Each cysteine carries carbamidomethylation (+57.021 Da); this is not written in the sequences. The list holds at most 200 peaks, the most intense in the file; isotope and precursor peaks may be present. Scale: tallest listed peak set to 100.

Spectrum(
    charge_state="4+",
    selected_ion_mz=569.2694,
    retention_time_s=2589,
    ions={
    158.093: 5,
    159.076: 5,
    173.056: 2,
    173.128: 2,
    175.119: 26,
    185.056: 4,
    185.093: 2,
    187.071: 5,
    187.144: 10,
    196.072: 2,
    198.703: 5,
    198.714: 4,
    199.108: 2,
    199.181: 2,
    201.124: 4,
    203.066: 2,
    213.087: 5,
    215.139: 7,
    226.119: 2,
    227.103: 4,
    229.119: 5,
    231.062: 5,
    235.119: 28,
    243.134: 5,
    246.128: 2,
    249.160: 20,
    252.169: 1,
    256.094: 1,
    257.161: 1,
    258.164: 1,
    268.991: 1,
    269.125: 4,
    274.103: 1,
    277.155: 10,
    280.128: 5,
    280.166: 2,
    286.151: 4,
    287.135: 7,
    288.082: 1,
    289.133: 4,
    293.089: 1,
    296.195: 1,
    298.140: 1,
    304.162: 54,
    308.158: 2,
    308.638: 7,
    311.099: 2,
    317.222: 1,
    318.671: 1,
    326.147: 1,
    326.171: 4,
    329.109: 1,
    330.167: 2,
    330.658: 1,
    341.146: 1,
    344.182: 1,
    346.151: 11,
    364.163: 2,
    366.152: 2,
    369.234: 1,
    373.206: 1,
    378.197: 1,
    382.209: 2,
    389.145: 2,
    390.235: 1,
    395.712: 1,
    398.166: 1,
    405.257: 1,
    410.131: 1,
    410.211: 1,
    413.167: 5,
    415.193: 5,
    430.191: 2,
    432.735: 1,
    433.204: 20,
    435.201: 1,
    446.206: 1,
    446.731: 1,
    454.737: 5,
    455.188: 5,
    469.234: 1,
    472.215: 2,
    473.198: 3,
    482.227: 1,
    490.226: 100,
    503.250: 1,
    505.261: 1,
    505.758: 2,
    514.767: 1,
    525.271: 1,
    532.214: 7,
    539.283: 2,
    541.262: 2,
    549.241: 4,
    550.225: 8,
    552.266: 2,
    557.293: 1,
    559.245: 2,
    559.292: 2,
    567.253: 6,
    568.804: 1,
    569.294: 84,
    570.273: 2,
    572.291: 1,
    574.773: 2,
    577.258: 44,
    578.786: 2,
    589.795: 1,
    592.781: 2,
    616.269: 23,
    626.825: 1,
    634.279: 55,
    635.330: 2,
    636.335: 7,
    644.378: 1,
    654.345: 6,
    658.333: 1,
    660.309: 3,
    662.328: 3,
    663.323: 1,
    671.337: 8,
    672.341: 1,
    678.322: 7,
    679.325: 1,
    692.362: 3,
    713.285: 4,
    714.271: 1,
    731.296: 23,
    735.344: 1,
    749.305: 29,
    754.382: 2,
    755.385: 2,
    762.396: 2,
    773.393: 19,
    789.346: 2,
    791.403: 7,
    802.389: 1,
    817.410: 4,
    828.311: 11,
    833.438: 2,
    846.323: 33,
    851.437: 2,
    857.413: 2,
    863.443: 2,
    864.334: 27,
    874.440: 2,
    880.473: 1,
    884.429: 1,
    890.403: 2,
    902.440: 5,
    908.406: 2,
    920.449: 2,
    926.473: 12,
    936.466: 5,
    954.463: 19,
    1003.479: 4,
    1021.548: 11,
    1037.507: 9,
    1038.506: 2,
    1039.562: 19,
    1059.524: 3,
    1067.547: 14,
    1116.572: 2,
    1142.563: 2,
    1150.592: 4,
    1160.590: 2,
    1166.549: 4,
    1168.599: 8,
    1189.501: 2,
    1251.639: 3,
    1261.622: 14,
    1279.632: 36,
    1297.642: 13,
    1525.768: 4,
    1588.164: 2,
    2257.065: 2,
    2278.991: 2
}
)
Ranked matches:
- HPEADKLYIETLDDGSGEER (confident, 98%)
Modifications: none | Explained intensity: 70% | Bonds covered: 17 of 19 | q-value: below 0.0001 | Precursor neutral mass: 2273.048 Da | Order not shown by the fragments: H1-P2, E10-T11
Identified fragments: 175.119 is y1, 304.162 is y2, 433.204 is y3, 490.226 is y4, 577.258 is y5, 289.133 is y5++, 634.279 is y6, 749.305 is y7, 864.334 is y8, 235.119 is b2, 364.163 is b3, 435.201 is b4, 550.225 is b5, 678.322 is b6, 791.403 is b7, 954.463 is b8, 1067.547 is b9, 1297.642 is b11, 158.093 is y1-NH3, 286.151 is y2-H2O, 287.135 is y2-NH3, 415.193 is y3-H2O, 472.215 is y4-H2O, 473.198 is y4-NH3, 559.245 is y5-H2O, 280.128 is y5-H2O++, 616.269 is y6-H2O, 308.638 is y6-H2O++, 731.296 is y7-H2O, 366.152 is y7-H2O++, 846.323 is y8-H2O, 1189.501 is y11-H2O, 346.151 is b3-H2O, 532.214 is b5-H2O, 660.309 is b6-H2O, 330.658 is b6-H2O++, 773.393 is b7-H2O, 936.466 is b8-H2O, 525.271 is b9-H2O++, 589.795 is b10-H2O++, 1279.632 is b11-H2O, 754.382 is b13-H2O++, 926.473 is a8, 1039.562 is a9, 159.076 is int AD-CO, 173.056 is int DG, 187.071 is int AD, 187.144 is int TL-CO, 199.108 is int PE-CO, 201.124 is int LD-CO, 203.066 is int DD-CO, 215.139 is int TL, 227.103 is int PE, 229.119 is int LD, 231.062 is int DD, 243.134 is int IE, 249.160 is int LY-CO, 256.094 is int SGE-H2O, 274.103 is int SGE, 277.155 is int LY, 288.082 is int DDG, 298.140 is int PEA, 326.171 is int IET-H2O, 330.167 is int TLD, 344.182 is int IET, 413.167 is int PEAD, 541.262 is int PEADK, 654.345 is int PEADKL, 679.325 is b6 M+1

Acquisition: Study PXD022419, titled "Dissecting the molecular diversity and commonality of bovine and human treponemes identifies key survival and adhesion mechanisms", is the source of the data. The sample: organism: Treponema phagedenis; material: cell pellet. enzyme=trypsin. Spectra from Q Exactive.